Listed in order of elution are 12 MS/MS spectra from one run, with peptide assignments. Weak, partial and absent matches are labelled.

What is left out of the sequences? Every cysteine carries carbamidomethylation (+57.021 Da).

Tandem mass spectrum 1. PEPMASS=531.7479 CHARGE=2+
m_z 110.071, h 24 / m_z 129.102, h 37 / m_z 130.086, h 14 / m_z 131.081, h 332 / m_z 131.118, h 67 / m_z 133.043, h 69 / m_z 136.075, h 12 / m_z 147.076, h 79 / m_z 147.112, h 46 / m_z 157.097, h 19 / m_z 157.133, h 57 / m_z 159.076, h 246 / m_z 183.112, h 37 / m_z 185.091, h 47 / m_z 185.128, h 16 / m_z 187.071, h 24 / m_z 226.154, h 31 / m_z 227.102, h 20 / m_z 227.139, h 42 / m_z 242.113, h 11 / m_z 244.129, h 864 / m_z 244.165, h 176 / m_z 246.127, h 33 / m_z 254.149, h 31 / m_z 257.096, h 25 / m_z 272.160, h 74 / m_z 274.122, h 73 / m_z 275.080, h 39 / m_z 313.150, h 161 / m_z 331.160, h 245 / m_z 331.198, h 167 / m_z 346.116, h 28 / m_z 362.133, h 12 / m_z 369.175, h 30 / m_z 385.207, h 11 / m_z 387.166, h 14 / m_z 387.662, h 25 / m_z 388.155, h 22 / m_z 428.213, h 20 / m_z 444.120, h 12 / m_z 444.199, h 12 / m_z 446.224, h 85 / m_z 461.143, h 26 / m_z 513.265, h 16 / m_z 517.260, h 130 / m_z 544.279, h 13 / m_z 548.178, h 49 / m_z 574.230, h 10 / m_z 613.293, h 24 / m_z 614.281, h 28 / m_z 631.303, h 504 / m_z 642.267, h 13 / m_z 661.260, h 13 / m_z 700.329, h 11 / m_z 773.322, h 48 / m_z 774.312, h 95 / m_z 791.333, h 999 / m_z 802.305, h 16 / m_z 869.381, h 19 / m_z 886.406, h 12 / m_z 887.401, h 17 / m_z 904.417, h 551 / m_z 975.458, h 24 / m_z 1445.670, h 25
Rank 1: SALCNADSPK
Chance of being right: 0.99
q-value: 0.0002
Residues the ladder does not order: none
Ion assignments:
- y1-H2O, 129.102
- y1-NH3, 130.086
- a2, 131.081
- C(cam) immonium, 133.043
- y1, 147.112
- int SP-CO, 157.097
- int AL-CO, 157.133
- b2, 159.076
- int SP, 185.091
- int AL, 185.128
- int AD, 187.071
- y2-H2O, 226.154
- y2-NH3, 227.139
- y2, 244.165
- int LC-CO, 246.127
- b3-H2O, 254.149
- b3, 272.160
- int LC, 274.122
- int CN, 275.080
- y3, 331.198
- int CNA, 346.116
- y7-H2O^2+, 387.166
- y4-H2O, 428.213
- y8-NH3^2+, 444.199
- y4, 446.224
- int CNAD, 461.143
- y5, 517.260
- y6-H2O, 613.293
- y6-NH3, 614.281
- y6, 631.303
- y7-H2O, 773.322
- y7-NH3, 774.312
- y7, 791.333
- b8-NH3, 802.305
- y8-H2O, 886.406
- y8, 904.417
- y9, 975.458

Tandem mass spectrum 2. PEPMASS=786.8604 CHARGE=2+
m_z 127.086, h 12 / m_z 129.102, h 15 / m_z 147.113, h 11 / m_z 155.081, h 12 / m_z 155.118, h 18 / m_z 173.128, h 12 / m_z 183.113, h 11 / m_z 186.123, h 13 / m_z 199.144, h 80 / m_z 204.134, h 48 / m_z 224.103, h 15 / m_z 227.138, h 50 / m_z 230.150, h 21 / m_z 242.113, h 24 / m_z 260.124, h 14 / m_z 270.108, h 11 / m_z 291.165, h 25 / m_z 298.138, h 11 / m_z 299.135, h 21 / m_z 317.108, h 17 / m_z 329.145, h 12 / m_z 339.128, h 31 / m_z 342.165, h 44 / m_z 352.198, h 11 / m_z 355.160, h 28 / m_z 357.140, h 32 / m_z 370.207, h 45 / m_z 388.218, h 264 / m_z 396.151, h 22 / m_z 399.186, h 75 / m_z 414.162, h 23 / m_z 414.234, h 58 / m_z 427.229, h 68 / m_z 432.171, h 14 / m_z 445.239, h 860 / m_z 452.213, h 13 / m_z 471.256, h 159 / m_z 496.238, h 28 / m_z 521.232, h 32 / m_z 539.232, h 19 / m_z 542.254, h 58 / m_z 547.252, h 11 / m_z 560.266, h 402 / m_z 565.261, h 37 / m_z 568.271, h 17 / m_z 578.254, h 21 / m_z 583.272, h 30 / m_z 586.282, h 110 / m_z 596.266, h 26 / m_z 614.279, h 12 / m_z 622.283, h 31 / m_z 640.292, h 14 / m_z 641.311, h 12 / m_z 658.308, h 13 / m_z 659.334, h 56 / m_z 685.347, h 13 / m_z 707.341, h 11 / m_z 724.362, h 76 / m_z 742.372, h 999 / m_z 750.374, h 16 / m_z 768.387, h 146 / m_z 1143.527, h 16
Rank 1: GSGDISSDSIDHSPAK
Chance of being right: 0.60
Ion assignments:
- y1-H2O, 129.102
- y1, 147.113
- b4, 317.108
- y7-NH3, 750.374
- y11, 1143.527

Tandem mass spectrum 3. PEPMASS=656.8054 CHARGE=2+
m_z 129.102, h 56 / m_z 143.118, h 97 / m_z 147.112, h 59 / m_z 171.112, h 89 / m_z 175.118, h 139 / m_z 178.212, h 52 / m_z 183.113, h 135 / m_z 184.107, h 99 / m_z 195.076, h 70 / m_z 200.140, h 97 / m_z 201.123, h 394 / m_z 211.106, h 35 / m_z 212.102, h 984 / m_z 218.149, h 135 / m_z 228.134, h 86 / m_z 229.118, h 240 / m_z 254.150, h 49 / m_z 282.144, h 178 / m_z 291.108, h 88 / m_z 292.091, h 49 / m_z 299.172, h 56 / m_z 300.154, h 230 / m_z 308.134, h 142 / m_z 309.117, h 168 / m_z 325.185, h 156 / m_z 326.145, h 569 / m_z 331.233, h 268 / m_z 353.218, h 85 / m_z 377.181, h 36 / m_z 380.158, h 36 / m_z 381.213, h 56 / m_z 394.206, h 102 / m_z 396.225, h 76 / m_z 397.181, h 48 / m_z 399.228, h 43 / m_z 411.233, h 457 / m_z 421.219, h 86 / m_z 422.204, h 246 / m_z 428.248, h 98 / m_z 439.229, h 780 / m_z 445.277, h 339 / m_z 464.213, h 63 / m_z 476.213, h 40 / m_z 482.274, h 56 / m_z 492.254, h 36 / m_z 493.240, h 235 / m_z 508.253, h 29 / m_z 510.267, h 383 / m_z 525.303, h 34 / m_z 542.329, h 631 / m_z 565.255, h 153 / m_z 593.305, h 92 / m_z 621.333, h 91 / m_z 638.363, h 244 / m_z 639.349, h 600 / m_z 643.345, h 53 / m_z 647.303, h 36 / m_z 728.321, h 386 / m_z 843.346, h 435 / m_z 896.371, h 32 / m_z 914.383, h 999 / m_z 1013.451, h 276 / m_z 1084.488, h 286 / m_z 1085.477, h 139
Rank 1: EVAVADYTSSDR
Chance of being right: 0.99
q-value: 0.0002
Residues the ladder does not order: E1-V2, S10-D11
Ion assignments:
- y1, 175.118
- a2, 201.123
- b2-H2O, 211.106
- b2, 229.118
- b3-H2O, 282.144
- b3, 300.154
- y3, 377.181
- b4-H2O, 381.213
- b4, 399.228
- y4, 464.213
- y5, 565.255
- y6, 728.321
- y7, 843.346
- y8-H2O, 896.371
- y8, 914.383
- y9, 1013.451
- y10, 1084.488

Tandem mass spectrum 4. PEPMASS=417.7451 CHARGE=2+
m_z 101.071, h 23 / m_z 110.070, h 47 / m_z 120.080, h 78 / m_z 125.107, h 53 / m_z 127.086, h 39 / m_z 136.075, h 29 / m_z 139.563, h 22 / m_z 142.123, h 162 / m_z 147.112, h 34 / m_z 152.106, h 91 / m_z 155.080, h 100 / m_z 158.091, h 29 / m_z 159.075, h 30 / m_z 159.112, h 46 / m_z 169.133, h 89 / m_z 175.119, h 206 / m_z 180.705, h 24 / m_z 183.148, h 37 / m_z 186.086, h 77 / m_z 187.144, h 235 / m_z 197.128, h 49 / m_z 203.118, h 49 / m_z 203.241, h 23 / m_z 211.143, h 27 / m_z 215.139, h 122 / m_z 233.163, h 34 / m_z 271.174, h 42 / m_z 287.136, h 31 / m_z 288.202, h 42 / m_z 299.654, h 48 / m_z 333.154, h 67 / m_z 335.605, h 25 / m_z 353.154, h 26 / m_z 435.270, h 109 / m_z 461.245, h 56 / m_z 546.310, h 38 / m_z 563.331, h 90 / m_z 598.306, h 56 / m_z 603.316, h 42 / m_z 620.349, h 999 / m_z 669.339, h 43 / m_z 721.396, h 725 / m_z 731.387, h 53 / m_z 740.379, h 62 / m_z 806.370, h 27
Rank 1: LTGQFIR
Chance of being right: 0.99
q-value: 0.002
Residues the ladder does not order: none
Ion assignments:
- Q immonium, 101.071
- F immonium, 120.080
- y1-NH3, 158.091
- int TG, 159.075
- y1, 175.119
- int GQ, 186.086
- a2, 187.144
- b2-H2O, 197.128
- b2, 215.139
- y2-NH3, 271.174
- int TGQ, 287.136
- y2, 288.202
- int GQF, 333.154
- y3, 435.270
- y4, 563.331
- y5, 620.349
- y6, 721.396

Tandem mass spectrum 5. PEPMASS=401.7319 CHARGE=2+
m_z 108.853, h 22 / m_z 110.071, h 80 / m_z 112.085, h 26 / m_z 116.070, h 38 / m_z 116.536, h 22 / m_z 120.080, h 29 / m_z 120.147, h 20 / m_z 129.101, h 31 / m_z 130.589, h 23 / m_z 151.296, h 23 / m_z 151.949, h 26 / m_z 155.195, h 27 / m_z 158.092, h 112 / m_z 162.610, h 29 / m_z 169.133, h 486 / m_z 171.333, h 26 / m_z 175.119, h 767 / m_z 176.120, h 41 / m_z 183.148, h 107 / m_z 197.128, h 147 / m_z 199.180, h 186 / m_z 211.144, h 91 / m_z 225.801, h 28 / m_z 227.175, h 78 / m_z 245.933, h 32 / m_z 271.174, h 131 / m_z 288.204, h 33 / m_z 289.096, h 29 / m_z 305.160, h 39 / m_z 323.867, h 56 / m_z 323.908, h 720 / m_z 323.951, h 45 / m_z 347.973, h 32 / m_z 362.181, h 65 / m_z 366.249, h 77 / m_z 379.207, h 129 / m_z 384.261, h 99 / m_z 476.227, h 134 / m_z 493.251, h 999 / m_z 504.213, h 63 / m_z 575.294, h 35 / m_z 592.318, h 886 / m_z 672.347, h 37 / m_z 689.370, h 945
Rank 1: LPVNGFR
Chance of being right: 0.99
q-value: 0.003
Residues the ladder does not order: G5-F6
Ion assignments:
- R-NH3 immonium, 112.085
- F immonium, 120.080
- y1-NH3, 158.092
- int PV-CO, 169.133
- y1, 175.119
- a2, 183.148
- int PV, 197.128
- b2, 211.144
- y2-NH3, 305.160
- y3-NH3, 362.181
- y3, 379.207
- y4-NH3, 476.227
- y4, 493.251
- y5-NH3, 575.294
- y5, 592.318
- y6-NH3, 672.347
- y6, 689.370

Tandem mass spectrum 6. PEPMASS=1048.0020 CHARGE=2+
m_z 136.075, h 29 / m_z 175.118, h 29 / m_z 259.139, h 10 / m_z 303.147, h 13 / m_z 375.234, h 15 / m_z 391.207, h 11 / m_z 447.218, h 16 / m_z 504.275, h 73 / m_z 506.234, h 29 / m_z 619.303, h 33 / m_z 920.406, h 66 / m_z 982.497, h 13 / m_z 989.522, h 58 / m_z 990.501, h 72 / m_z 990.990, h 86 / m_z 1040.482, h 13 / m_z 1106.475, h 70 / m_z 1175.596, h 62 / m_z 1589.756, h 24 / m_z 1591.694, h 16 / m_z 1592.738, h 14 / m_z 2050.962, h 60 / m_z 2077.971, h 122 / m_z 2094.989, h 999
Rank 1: DAYRPTTDADKIEDEVTR
Chance of being right: 0.90
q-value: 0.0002
Residues the ladder does not order: D1-R4, P5-D8, A9-D10, K11-E13, V16-T17
Ion assignments:
- Y immonium, 136.075
- y1, 175.118
- y2-NH3, 259.139
- y3, 375.234
- int AYR, 391.207
- y4, 504.275
- b4, 506.234
- y5, 619.303
- b8, 920.406
- y8, 989.522
- b10, 1106.475
- y10, 1175.596
- y14, 1589.756
- parent, 2094.989

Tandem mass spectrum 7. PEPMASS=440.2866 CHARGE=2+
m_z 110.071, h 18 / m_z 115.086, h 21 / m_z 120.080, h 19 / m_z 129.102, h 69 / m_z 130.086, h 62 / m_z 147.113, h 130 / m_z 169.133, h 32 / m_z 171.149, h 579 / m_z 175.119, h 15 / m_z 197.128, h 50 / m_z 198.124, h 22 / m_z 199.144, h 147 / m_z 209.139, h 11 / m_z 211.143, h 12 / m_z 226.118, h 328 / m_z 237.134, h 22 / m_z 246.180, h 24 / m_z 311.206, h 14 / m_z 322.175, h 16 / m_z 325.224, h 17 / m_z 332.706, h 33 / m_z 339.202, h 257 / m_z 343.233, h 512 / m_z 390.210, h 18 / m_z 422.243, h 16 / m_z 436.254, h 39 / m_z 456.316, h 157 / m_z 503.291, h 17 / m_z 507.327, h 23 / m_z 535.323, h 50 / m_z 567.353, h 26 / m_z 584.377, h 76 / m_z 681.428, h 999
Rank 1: VVPQIPVK
Chance of being right: 0.99
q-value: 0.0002
Residues the ladder does not order: none
Ion assignments:
- y1-H2O, 129.102
- y1-NH3, 130.086
- y1, 147.113
- int VP-CO, 169.133
- a2, 171.149
- int VP, 197.128
- int PQ-CO, 198.124
- b2, 199.144
- int IP, 211.143
- int PQ, 226.118
- y2, 246.180
- y3-H2O, 325.224
- y6-NH3^2+, 332.706
- int PQI, 339.202
- y3, 343.233
- int PQIP, 436.254
- y4, 456.316
- int PQIPV, 535.323
- y5-NH3, 567.353
- y5, 584.377
- y6, 681.428

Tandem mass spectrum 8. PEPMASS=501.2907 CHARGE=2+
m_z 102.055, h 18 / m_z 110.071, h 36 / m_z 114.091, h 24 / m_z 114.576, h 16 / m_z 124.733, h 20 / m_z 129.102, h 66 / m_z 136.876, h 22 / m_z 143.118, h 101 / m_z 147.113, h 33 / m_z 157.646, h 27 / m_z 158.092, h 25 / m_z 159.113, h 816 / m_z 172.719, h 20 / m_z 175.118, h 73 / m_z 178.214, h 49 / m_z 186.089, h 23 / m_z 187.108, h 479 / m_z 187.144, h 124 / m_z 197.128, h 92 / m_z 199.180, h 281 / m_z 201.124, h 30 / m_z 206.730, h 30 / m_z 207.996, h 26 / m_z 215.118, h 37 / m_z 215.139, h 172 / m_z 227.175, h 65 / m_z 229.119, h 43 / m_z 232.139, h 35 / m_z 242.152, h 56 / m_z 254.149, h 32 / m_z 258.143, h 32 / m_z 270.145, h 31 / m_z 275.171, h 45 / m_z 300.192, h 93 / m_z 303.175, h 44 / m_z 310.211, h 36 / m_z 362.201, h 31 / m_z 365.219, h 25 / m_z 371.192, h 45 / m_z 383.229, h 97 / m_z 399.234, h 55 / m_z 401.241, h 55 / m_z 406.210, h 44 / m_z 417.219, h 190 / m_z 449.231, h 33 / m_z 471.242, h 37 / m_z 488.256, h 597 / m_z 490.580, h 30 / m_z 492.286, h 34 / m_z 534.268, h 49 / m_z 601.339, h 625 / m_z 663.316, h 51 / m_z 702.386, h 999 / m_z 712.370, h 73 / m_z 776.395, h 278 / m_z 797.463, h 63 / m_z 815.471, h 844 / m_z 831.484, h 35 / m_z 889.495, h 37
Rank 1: SVLTLANAGR
Chance of being right: 0.99
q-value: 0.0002
Residues the ladder does not order: S1-V2
Ion assignments:
- y1-NH3, 158.092
- a2, 159.113
- y1, 175.118
- b2, 187.108
- int LT-CO, 187.144
- int LT-H2O, 197.128
- int LT, 215.139
- y2, 232.139
- b3, 300.192
- y3, 303.175
- b4-H2O, 383.229
- y8-H2O^2+, 399.234
- b4, 401.241
- y4, 417.219
- y5, 488.256
- parent-H2O^2+, 492.286
- y6, 601.339
- y7, 702.386
- y8-H2O, 797.463
- y8, 815.471

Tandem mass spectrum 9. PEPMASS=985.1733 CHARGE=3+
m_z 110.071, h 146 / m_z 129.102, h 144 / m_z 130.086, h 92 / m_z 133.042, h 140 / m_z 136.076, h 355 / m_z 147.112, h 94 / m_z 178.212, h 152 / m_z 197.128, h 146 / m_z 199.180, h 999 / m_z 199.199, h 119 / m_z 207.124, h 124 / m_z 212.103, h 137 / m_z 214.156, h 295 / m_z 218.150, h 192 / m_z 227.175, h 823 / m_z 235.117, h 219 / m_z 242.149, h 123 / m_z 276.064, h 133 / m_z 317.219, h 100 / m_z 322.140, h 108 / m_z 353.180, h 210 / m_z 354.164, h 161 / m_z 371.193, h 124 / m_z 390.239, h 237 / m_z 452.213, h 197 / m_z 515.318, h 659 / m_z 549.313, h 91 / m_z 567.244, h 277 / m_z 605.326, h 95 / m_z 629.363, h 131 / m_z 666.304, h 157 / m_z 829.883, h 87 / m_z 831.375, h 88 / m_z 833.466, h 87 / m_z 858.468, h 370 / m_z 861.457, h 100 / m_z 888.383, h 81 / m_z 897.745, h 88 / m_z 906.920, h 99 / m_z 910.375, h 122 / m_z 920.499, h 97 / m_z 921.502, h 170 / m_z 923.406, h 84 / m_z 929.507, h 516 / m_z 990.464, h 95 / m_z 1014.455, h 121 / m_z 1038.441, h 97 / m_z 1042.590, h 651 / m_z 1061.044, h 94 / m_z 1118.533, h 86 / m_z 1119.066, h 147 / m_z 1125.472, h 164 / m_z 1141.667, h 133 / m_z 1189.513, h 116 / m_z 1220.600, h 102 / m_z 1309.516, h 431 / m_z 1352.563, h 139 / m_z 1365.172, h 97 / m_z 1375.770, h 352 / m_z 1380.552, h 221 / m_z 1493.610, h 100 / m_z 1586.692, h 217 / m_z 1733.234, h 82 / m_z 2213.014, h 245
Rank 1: IIYASGLDSHYQTEPHVLAGTANPTVAK
Chance of being right: 0.99
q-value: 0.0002
Residues the ladder does not order: A4-G6, L7-D8, S9-Y11, Q12-E14, P15-H16, G20-A22, P24-T25
Ion assignments:
- H immonium, 110.071
- y1-H2O, 129.102
- y1-NH3, 130.086
- Y immonium, 136.076
- y1, 147.112
- a2, 199.180
- int PH-CO, 207.124
- int NP, 212.103
- y2, 218.150
- b2, 227.175
- int PH, 235.117
- int LAG, 242.149
- y3, 317.219
- int YAS, 322.140
- b3, 390.239
- y5, 515.318
- b6, 605.326
- y6, 629.363
- b15-NH3^2+, 829.883
- y9, 858.468
- y10, 929.507
- y11, 1042.590
- y20^2+, 1061.044
- y12, 1141.667
- b11, 1220.600
- y14, 1375.770

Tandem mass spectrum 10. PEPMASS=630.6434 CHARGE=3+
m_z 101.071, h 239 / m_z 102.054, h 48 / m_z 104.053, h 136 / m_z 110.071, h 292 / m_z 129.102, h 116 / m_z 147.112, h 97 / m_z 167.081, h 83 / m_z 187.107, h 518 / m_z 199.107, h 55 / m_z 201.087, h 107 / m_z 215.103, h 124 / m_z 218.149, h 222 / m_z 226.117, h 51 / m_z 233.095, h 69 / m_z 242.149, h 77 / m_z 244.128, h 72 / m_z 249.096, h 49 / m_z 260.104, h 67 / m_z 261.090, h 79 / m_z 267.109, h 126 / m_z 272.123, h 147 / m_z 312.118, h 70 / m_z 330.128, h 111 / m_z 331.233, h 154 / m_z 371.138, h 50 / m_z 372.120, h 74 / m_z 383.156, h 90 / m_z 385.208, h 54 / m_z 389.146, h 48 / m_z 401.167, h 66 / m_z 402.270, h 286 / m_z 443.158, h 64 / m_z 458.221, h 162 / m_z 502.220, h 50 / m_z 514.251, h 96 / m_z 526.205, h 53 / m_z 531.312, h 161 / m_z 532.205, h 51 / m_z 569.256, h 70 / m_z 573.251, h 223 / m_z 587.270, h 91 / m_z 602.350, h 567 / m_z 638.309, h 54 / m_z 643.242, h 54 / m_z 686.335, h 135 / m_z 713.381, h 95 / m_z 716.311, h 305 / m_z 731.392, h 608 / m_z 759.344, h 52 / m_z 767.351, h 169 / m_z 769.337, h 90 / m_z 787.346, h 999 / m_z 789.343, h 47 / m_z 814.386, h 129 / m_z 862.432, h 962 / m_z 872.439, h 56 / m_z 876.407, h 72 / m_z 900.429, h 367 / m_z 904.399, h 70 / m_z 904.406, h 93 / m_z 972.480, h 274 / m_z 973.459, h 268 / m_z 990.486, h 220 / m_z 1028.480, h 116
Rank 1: DVDKEEALQMEAEALAK
Chance of being right: 0.99
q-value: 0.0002
Residues the ladder does not order: D1-V2
Ion assignments:
- Q immonium, 101.071
- E immonium, 102.054
- M immonium, 104.053
- y1-H2O, 129.102
- y1, 147.112
- a2, 187.107
- int EA, 201.087
- b2, 215.103
- y2, 218.149
- int ME-CO, 233.095
- int LQ, 242.149
- int DK, 244.128
- int QM, 260.104
- int ME, 261.090
- int AEA, 272.123
- b3-H2O, 312.118
- b3, 330.128
- y3, 331.233
- int QME-H2O, 371.138
- int AEAL, 385.208
- int QME, 389.146
- int EAEA, 401.167
- y4, 402.270
- b4, 458.221
- y5, 531.312
- b5-H2O, 569.256
- b5, 587.270
- y6, 602.350
- y7-H2O, 713.381
- b6, 716.311
- y7, 731.392
- b7-H2O, 769.337
- b7, 787.346
- y8, 862.432
- a8, 872.439
- b8, 900.429
- y9-H2O, 972.480
- y9-NH3, 973.459
- y9, 990.486
- b9, 1028.480

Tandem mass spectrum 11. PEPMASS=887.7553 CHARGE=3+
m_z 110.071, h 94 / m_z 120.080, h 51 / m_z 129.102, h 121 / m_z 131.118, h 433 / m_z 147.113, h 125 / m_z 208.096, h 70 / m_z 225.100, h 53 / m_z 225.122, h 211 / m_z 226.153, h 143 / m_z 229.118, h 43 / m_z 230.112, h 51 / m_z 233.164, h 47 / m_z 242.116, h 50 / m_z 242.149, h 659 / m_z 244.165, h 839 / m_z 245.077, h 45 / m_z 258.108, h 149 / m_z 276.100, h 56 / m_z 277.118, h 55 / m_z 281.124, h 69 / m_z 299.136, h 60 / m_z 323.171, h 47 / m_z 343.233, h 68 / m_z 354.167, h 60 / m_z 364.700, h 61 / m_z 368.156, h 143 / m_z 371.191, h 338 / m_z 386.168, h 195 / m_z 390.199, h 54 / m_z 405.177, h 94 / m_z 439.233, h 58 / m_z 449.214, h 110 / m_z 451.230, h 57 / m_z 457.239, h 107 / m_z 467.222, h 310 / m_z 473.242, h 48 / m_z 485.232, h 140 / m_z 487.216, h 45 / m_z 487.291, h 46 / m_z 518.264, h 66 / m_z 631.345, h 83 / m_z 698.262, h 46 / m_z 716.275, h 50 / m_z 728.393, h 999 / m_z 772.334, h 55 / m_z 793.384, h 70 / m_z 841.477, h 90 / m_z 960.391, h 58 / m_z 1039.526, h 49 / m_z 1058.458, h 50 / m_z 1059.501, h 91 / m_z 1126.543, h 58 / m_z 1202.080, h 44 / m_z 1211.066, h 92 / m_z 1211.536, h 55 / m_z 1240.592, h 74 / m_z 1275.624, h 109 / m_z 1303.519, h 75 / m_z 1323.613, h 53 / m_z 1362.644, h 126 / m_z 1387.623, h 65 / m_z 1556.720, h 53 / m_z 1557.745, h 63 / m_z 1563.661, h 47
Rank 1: LQEFIDEVMGHSSESMLPGSGSVPK
Chance of being right: 0.99
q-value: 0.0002
Residues the ladder does not order: L1-Q2, D6-H11, S13-M16, P18-S20, G21-S22
Ion assignments:
- H immonium, 110.071
- F immonium, 120.080
- y1-H2O, 129.102
- y1, 147.113
- int HS, 225.100
- b2-NH3, 225.122
- y2-H2O, 226.153
- int ID, 229.118
- int QE-CO, 230.112
- int PGS, 242.116
- b2, 242.149
- y2, 244.165
- int DE, 245.077
- int QE, 258.108
- int EF, 277.118
- int PGSG, 299.136
- y3, 343.233
- b3-NH3, 354.167
- y8^2+, 364.700
- b3, 371.191
- int PGSGS, 386.168
- int EFI, 390.199
- int QEF, 405.177
- int PGSGSV, 485.232
- y5, 487.291
- b4, 518.264
- b5, 631.345
- y8, 728.393
- y9, 841.477
- y13, 1275.624
- y14, 1362.644

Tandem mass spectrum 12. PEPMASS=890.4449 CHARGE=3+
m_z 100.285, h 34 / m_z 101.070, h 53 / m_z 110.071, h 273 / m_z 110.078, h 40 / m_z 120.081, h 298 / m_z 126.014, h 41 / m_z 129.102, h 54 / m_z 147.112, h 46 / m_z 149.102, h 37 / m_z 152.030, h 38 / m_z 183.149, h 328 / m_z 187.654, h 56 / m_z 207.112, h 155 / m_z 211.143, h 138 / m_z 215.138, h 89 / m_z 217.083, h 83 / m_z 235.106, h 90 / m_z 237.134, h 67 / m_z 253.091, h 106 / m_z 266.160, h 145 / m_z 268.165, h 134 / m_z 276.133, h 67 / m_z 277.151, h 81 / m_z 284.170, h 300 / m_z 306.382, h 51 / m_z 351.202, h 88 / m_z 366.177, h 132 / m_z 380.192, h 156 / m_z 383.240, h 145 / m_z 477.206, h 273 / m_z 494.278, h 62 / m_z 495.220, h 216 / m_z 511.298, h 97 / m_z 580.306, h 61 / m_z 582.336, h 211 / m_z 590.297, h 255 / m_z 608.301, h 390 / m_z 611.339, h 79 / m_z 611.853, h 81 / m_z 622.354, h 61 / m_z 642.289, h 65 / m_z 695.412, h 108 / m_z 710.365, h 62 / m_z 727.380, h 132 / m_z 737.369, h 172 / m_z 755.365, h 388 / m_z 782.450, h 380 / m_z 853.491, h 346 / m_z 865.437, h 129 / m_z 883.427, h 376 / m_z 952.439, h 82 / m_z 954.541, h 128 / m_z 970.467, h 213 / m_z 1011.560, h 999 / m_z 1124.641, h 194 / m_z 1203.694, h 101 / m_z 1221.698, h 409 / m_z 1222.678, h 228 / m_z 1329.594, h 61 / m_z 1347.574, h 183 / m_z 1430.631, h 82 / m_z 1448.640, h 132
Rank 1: EIHDLFQSFDDTPLGTASLAQVHK
Chance of being right: 0.99
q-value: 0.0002
Residues the ladder does not order: E1-H3, F9-D11
Ion assignments:
- Q immonium, 101.070
- H immonium, 110.071
- F immonium, 120.081
- y1-H2O, 129.102
- y1, 147.112
- int PL-CO, 183.149
- int SF-CO, 207.112
- int PL, 211.143
- a2, 215.138
- int DT, 217.083
- int SF, 235.106
- int VH, 237.134
- int HD, 253.091
- y2-H2O, 266.160
- int PLG, 268.165
- int FQ, 276.133
- y2, 284.170
- int IHD, 366.177
- b3, 380.192
- y3, 383.240
- b4-H2O, 477.206
- y4-NH3, 494.278
- b4, 495.220
- y4, 511.298
- a5, 580.306
- y5, 582.336
- b5-H2O, 590.297
- b5, 608.301
- y12^2+, 611.339
- y6, 695.412
- a6, 727.380
- b6-H2O, 737.369
- b6, 755.365
- y7, 782.450
- y8, 853.491
- b7-H2O, 865.437
- b7, 883.427
- b8-H2O, 952.439
- y9, 954.541
- b8, 970.467
- y10, 1011.560
- y11, 1124.641
- y12-H2O, 1203.694
- y12, 1221.698
- b11-H2O, 1329.594
- b11, 1347.574
- b12-H2O, 1430.631
- b12, 1448.640

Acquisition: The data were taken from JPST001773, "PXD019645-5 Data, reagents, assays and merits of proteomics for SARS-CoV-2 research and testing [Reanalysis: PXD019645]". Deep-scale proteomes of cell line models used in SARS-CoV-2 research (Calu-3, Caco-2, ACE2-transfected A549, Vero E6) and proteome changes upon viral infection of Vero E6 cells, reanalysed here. Protein digestion was performed with trypsin. Instrument: Orbitrap Fusion Lumos.